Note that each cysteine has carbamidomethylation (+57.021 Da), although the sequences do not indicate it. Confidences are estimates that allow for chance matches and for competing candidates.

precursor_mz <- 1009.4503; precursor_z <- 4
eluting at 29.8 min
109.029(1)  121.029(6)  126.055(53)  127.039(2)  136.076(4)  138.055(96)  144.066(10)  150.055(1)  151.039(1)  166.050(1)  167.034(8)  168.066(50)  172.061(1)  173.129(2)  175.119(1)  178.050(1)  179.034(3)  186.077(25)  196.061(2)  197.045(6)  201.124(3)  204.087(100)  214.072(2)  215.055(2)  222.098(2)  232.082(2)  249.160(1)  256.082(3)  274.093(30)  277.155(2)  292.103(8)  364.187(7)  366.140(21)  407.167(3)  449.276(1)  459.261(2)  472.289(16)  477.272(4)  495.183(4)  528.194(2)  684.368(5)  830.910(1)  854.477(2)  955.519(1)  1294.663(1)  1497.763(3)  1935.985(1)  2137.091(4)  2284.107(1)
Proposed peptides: no peptide assigned
Measured neutral mass: 4033.772 Da

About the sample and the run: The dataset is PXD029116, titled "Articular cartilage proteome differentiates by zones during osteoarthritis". Taxon: Homo sapiens. Recorded for this sample: material: articular cartilage; extract: deep zone. The proteins had been digested by trypsin. Run on Q Exactive.